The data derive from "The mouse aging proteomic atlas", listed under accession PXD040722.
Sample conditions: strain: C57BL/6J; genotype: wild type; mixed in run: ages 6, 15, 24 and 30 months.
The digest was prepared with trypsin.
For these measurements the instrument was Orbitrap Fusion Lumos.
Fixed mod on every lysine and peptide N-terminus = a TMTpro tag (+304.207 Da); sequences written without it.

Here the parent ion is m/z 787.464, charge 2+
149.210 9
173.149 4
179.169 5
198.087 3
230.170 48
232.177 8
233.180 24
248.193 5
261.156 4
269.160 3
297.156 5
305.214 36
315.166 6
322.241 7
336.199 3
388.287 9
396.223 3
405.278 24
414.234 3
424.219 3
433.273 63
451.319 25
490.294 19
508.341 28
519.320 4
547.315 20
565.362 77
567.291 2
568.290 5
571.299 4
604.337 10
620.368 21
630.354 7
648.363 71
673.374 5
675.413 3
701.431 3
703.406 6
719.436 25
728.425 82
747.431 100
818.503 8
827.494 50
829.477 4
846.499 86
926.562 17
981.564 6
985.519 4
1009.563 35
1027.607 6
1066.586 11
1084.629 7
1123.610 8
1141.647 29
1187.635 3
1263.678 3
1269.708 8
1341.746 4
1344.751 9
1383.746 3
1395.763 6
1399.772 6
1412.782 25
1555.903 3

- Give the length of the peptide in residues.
  Peptide length = 10 residues.

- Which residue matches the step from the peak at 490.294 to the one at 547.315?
  They sit 57.021 apart, and that matches glycine (G) (residue mass 57.021).

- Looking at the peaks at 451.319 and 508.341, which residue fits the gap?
  The step is 57.022; glycine (G) has residue mass 57.021 and matches it.

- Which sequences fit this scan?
  QGGTVVYGGK
Confidence in the match: 0.99

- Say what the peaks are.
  {"intact tag": 305.214, "int. GGTV": 315.166, "a1+": 405.278, "b1+": 433.273, "y1+": 451.319, "b2+": 490.294, "y2+": 508.341, "a3+": 519.320, "b3+": 547.315, "y3+": 565.362, "a4+": 620.368, "b4-H2O+": 630.354, "b4+": 648.363, "a5+": 719.436, "y4+": 728.425, "b5+": 747.431, "a6+": 818.503, "y5+": 827.494, "b6-NH3+": 829.477, "b6+": 846.499, "y6+": 926.562, "a7+": 981.564, "b7+": 1009.563, "y7+": 1027.607, "b8+": 1066.586, "y8+": 1084.629, "b9+": 1123.610, "y9+": 1141.647}

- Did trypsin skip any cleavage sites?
  There are none.

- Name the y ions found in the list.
  y1, y2, y3, y4, y5, y6, y7, y8 and y9.

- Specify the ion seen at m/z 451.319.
  Ion y1+ is the peak at m/z 451.319: the last residue (K), charge 1+.

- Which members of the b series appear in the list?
  b1, b2, b3, b4, b5, b6, b7, b8 and b9.